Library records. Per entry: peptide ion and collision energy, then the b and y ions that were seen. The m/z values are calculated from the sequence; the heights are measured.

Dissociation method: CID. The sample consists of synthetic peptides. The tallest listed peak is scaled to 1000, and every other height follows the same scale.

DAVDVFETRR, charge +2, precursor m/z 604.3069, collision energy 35
[175.119:29] (y1)
[187.071:27] (b2)
[286.140:33] (b3)
[331.220:6] (y2)
[354.693:26] (y5++)
[401.167:75] (b4)
[404.227:970] (y6++)
[432.268:91] (y3)
[461.741:74] (y7++)
[500.235:24] (b5)
[511.275:42] (y8++)
[517.251:4] (b9++)
[546.793:1000] (y9++)
[561.310:29] (y4)
[647.304:12] (b6)
[708.379:39] (y5)
[776.346:12] (b7)
[807.447:11] (y6)
[877.394:1] (b8)
[922.474:16] (y7)
[1021.543:1] (y8)
[1033.495:65] (b9)

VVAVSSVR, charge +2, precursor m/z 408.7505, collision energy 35
[175.119:13] (y1)
[199.144:307] (b2)
[270.181:98] (b3)
[274.164:13] (y5++)
[274.187:13] (y2)
[309.682:18] (y6++)
[359.216:17] (y7++)
[361.219:47] (y3)
[369.250:107] (b4)
[448.251:219] (y4)
[456.282:21] (b5)
[543.314:8] (b6)
[547.320:132] (y5)
[618.357:1000] (y6)
[642.382:5] (b7)
[717.425:16] (y7)

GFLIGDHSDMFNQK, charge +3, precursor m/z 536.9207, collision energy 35
[195.111:15] (y3++)
[205.097:100] (b2)
[275.171:19] (y2)
[318.181:193] (b3)
[334.165:17] (y5++)
[370.690:4] (b7++)
[389.214:18] (y3)
[391.679:24] (y6++)
[414.206:7] (b8++)
[431.265:160] (b4)
[435.195:11] (y7++)
[488.287:22] (b5)
[561.238:59] (y9++)
[589.748:745] (y10++)
[603.314:9] (b6)
[610.774:12] (b11++)
[646.290:416] (y11++)
[667.323:100] (y5)
[667.795:100] (b12++)
[702.832:1000] (y12++)
[731.825:37] (b13++)
[740.373:22] (b7)
[776.367:3] (y13++)
[782.350:9] (y6)
[827.405:13] (b8)
[869.382:15] (y7)
[942.432:8] (b9)

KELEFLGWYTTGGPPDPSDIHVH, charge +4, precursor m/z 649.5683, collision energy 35
[186.118:1] (b3++)
[196.606:1] (y3++)
[207.443:1] (y5+++)
[236.454:1] (y6+++)
[253.148:8] (y4++)
[255.145:8] (y2)
[258.145:5] (b2)
[268.805:2] (y7+++)
[307.147:1] (y8+++)
[324.174:1] (b5++)
[339.498:4] (y9+++)
[354.177:5] (y6++)
[371.849:27] (y10+++)
[380.716:11] (b6++)
[390.856:6] (y11+++)
[392.204:33] (y3)
[402.704:842] (y7++)
[409.226:12] (b7++)
[409.863:7] (y12+++)
[443.546:108] (y13+++)
[477.228:132] (y14+++)
[500.271:44] (b4)
[502.266:87] (b8++)
[505.288:51] (y4)
[508.743:21] (y9++)
[531.583:100] (y15+++)
[557.270:616] (y10++)
[583.798:117] (b9++)
[585.781:352] (y11++)
[593.609:52] (y16+++)
[612.616:74] (y17+++)
[614.291:1000] (y12++)
[620.315:101] (y5)
[634.322:468] (b10++)
[647.340:1] (b5)
[650.311:1] (y18+++)
[664.815:457] (y13++)
[684.845:387] (b11++)
[699.334:58] (y19+++)
[707.347:48] (y6)
[713.356:215] (b12++)
[715.339:597] (y14++)
[741.867:228] (b13++)
[742.348:228] (y20+++)
[760.424:72] (b6)
[790.393:19] (b14++)
[796.871:209] (y15++)
[804.400:158] (y7)
[817.445:90] (b7)
[823.057:12] (y22+++)
[838.920:14] (b15++)
[896.433:128] (b16++)
[918.421:48] (y17++)
[919.427:37] (y8)
[944.959:1] (b17++)
[988.475:3] (b18++)
[1003.525:88] (b8)
[1016.480:31] (y9)
[1048.497:1] (y19++)
[1102.531:2] (b20++)
[1113.532:4] (y10)
[1166.588:76] (b9)
[1169.561:10] (y21++)
[1170.554:3] (y11)
[1227.575:1] (y12)
[1234.082:2] (y22++)
[1267.636:29] (b10)
[1368.683:2] (b11)
[1425.705:1] (b12)
[1482.726:4] (b13)

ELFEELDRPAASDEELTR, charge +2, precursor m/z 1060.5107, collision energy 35
[389.251:99] (y3)
[390.202:39] (b3)
[518.293:181] (y4)
[519.245:74] (b4)
[544.765:16] (y10++)
[600.798:15] (b10++)
[622.815:1000] (y11++)
[647.336:969] (y5)
[648.288:282] (b5)
[680.329:56] (y12++)
[736.871:154] (y13++)
[737.346:154] (b13++)
[761.372:24] (b6)
[762.363:49] (y6)
[801.392:259] (y14++)
[801.868:259] (b14++)
[849.395:72] (y7)
[865.913:13] (y15++)
[866.389:13] (b15++)
[876.399:88] (b7)
[920.432:65] (y8)
[973.455:15] (b17++)
[991.469:72] (y9)
[995.989:337] (y17++)
[1032.500:223] (b8)
[1088.522:538] (y10)
[1200.589:32] (b10)
[1244.623:124] (y11)
[1271.627:34] (b11)
[1358.659:38] (b12)
[1359.650:27] (y12)
[1473.686:671] (b13)
[1602.728:104] (b14)
[1731.771:81] (b15)
[1844.855:10] (b16)
[1945.903:44] (b17)

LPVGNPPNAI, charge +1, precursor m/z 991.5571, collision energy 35
[310.213:1] (b3)
[317.182:2] (y3)
[367.234:1] (b4)
[414.235:36] (y4)
[481.277:52] (b5)
[511.287:1000] (y5)
[578.330:26] (b6)
[625.330:41] (y6)
[675.382:9] (b7)
[682.352:58] (y7)
[781.420:37] (y8)
[789.425:55] (b8)
[860.462:164] (b9)
[878.473:63] (y9)

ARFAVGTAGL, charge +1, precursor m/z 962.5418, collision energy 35
[361.208:55] (y4)
[375.214:204] (b3)
[418.230:259] (y5)
[446.251:240] (b4)
[517.298:626] (y6)
[545.319:344] (b5)
[588.335:63] (y7)
[602.341:258] (b6)
[703.389:349] (b7)
[735.404:98] (y8)
[774.426:481] (b8)
[831.447:1000] (b9)
[891.505:142] (y9)

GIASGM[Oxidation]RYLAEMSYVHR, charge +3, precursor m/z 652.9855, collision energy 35
[242.150:52] (b3)
[312.178:172] (y2)
[329.182:52] (b4)
[331.174:48] (y5++)
[386.203:18] (b5)
[396.695:178] (y6++)
[411.246:282] (y3)
[426.705:156] (b8++)
[461.216:132] (y7++)
[483.247:34] (b9++)
[496.735:124] (y8++)
[533.239:49] (b6)
[553.277:188] (y9++)
[574.310:494] (y4)
[583.287:222] (b11++)
[661.342:520] (y5)
[689.340:68] (b7)
[692.323:105] (b13++)
[773.855:689] (b14++)
[786.377:167] (y12++)
[792.382:365] (y6)
[814.887:346] (y13++)
[823.389:419] (b15++)
[852.403:207] (b8)
[858.403:720] (y14++)
[891.919:161] (b16++)
[893.922:1000] (y15++)
[921.425:362] (y7)
[950.464:80] (y16++)
[965.487:124] (b9)
[992.462:181] (y8)
[1036.524:125] (b10)
[1105.546:44] (y9)
[1165.567:48] (b11)
[1296.608:28] (b12)

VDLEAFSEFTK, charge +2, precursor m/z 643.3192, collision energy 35
[215.103:89] (b2)
[248.160:50] (y2)
[306.155:1] (y5++)
[328.187:123] (b3)
[379.690:2] (y6++)
[395.229:126] (y3)
[415.208:14] (y7++)
[457.229:250] (b4)
[479.729:3] (y8++)
[524.271:181] (y4)
[528.266:301] (b5)
[593.785:38] (y10++)
[611.304:596] (y5)
[675.335:252] (b6)
[758.372:871] (y6)
[762.367:56] (b7)
[829.409:1000] (y7)
[891.409:67] (b8)
[958.452:476] (y8)
[1038.478:70] (b9)
[1071.536:350] (y9)
[1139.526:71] (b10)
[1186.563:68] (y10)

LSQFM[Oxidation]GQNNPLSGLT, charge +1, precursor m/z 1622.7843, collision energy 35
[476.250:3] (b4)
[490.287:2] (y5)
[587.340:39] (y6)
[623.286:15] (b5)
[680.307:9] (b6)
[701.383:9] (y7)
[808.366:70] (b7)
[815.426:15] (y8)
[922.409:90] (b8)
[943.484:24] (y9)
[1000.506:112] (y10)
[1036.452:379] (b9)
[1133.504:34] (b10)
[1147.541:83] (y11)
[1246.589:237] (b11)
[1294.610:94] (y12)
[1333.620:309] (b12)
[1390.642:155] (b13)
[1422.668:148] (y13)
[1503.726:1000] (b14)
[1509.700:16] (y14)

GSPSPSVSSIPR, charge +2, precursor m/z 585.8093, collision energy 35
[175.119:8] (y1)
[242.114:4] (b3)
[272.172:48] (y2)
[329.146:50] (b4)
[373.214:4] (y7++)
[385.256:23] (y3)
[421.740:72] (y8++)
[426.198:8] (b5)
[465.256:39] (y9++)
[472.288:44] (y4)
[513.783:1000] (y10++)
[557.299:23] (y11++)
[559.320:56] (y5)
[612.299:21] (b7)
[658.388:11] (y6)
[699.331:13] (b8)
[745.420:14] (y7)
[786.363:9] (b9)
[842.473:223] (y8)
[899.447:48] (b10)
[929.505:28] (y9)
[996.500:4] (b11)
[1026.558:17] (y10)

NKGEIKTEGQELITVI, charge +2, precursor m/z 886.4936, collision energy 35
[300.167:5] (b3)
[332.218:8] (y3)
[429.209:35] (b4)
[445.302:9] (y4)
[479.254:2] (b9++)
[542.293:100] (b5)
[543.283:29] (b10++)
[558.386:6] (y5)
[607.804:19] (b11++)
[664.346:90] (b12++)
[670.388:59] (b6)
[672.393:6] (y12++)
[687.429:4] (y6)
[720.888:401] (b13++)
[771.412:382] (b14++)
[771.436:382] (b7)
[815.487:7] (y7)
[820.946:1000] (b15++)
[829.472:29] (y15++)
[872.509:16] (y8)
[900.479:72] (b8)
[957.500:12] (b9)
[1001.551:14] (y9)
[1085.559:62] (b10)
[1102.599:12] (y10)
[1214.601:50] (b11)
[1230.694:34] (y11)
[1327.685:68] (b12)
[1343.778:24] (y12)
[1440.769:94] (b13)
[1472.821:4] (y13)
[1529.842:34] (y14)
[1541.817:6] (b14)

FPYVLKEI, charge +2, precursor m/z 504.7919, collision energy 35
[245.128:134] (b2)
[251.665:1] (y4++)
[261.145:74] (y2)
[301.200:2] (y5++)
[374.723:13] (b6++)
[382.731:95] (y6++)
[389.239:97] (y3)
[408.192:105] (b3)
[431.258:1000] (y7++)
[439.245:172] (b7++)
[507.260:5] (b4)
[601.392:180] (y5)
[620.344:114] (b5)
[748.439:110] (b6)
[764.455:445] (y6)
[861.508:88] (y7)
[877.482:70] (b7)

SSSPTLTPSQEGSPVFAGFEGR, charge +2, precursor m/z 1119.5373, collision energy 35
[359.156:2] (b4)
[361.183:13] (y3)
[460.204:3] (b5)
[508.251:14] (y4)
[562.280:3] (y11++)
[565.273:75] (y5)
[573.288:34] (b6)
[626.801:5] (y12++)
[636.310:98] (y6)
[674.336:47] (b7)
[734.347:2] (y14++)
[771.388:6] (b8)
[782.873:44] (y15++)
[783.378:203] (y7)
[833.397:46] (y16++)
[858.420:9] (b9)
[882.447:2] (y8)
[889.939:14] (y17++)
[940.463:13] (y18++)
[979.500:287] (y9)
[986.479:20] (b10)
[988.989:415] (y19++)
[1032.505:111] (y20++)
[1066.532:25] (y10)
[1123.553:31] (y11)
[1172.543:6] (b12)
[1252.596:74] (y12)
[1259.575:88] (b13)
[1380.654:29] (y13)
[1455.696:140] (b15)
[1467.686:31] (y14)
[1564.739:1000] (y15)
[1602.765:65] (b16)
[1665.787:338] (y16)
[1673.802:49] (b17)
[1730.823:19] (b18)
[1778.871:23] (y17)
[1877.892:24] (b19)
[1879.918:4] (y18)
[1976.971:3] (y19)